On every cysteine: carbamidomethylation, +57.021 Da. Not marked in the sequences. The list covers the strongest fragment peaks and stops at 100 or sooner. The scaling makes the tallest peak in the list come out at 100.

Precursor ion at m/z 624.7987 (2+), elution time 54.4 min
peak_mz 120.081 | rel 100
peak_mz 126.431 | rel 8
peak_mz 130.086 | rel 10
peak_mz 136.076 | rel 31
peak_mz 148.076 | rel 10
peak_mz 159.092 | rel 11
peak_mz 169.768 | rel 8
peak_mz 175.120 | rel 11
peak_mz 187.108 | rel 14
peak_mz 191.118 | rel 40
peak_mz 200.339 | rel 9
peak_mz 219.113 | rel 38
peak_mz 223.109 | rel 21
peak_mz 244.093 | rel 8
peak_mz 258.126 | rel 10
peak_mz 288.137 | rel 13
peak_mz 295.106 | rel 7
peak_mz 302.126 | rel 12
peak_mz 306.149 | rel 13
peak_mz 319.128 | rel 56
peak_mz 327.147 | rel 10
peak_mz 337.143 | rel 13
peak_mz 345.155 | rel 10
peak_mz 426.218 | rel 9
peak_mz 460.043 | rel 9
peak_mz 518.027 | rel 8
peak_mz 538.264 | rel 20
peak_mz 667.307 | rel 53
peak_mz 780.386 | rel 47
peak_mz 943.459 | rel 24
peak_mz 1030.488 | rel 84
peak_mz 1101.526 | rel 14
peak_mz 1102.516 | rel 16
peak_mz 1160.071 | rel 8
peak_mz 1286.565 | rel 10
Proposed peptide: FASYLEEYAR
Match probability: 0.99
Modifications: none; Calculated monoisotopic mass: 1247.5823 Da; Mass error: +0.5 ppm; Bond coverage: 7 of 9; Protein: tripeptidyl-peptidase II (AO090011000235, Q2U0Z5); Position in protein: 237-246; Protein's organism: Aspergillus oryzae; Residues whose order the peaks leave open: E7-A9
Annotation:
120.081	imm F
136.076	imm Y
175.120	y1
191.118	a2
219.113	b2
288.137	b3-H2O
306.149	b3
538.264	y4
667.307	y5
780.386	y6
943.459	y7
1030.488	y8
1101.526	y9

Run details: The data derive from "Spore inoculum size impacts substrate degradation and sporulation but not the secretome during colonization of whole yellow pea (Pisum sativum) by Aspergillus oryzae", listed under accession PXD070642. The study covers Lathyrus oleraceus and Aspergillus oryzae RIB40. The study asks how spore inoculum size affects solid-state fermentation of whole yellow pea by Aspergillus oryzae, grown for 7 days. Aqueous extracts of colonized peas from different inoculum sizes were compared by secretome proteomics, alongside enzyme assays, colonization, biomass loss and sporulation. Sample conditions: material: aqueous extract of colonized pea; time: 7 days; medium: whole yellow pea (solid-state fermentation). Protein digestion was performed with trypsin. Spectrometer: Orbitrap Exploris 480.